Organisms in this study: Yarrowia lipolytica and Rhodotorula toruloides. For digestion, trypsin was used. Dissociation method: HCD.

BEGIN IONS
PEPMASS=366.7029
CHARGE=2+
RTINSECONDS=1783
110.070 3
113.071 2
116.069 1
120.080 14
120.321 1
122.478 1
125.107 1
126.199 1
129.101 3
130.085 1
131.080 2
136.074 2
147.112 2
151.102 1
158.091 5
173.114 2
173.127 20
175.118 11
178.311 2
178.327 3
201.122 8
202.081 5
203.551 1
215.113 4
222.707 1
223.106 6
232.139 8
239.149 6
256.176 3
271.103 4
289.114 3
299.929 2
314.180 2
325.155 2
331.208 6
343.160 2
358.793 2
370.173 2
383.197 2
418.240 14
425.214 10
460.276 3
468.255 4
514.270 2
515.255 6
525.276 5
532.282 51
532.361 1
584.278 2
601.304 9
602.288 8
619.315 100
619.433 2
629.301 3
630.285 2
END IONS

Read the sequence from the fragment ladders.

The precursor appears at m/z 366.7029 with charge 2+; its neutral mass is 731.391 Da.

We read the y series from the C-terminus, starting from water plus a proton (19.018):
y1 175.118: +156.100 = R
y2 232.139: +57.021 = G
y3 331.208: +99.069 = V
y4 418.240: +87.032 = S
y5 532.282: +114.042 = N
y6 619.315: +87.033 = S
Step from the last y ion to MH+: 113.08 = L/I

The match is the peptide ISNSVGR. Its calculated mass is 731.393 Da. Caveat: nothing in these steps tells L from I.

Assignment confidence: 99%
Annotated peaks: 175.12 (y1+), 232.14 (y2+), 331.21 (y3+), 418.24 (y4+), 532.28 (y5+), 619.32 (y6+), 201.12 (b2+), 158.09 (y1-NH3+), 215.11 (y2-NH3+), 314.18 (y3-NH3+), 514.27 (y5-H2O+), 515.26 (y5-NH3+), 601.30 (y6-H2O+), 602.29 (y6-NH3+), 173.13 (a2+), 202.08 (internal-SN), 271.10 (internal-SNS-H2O), 289.11 (internal-SNS)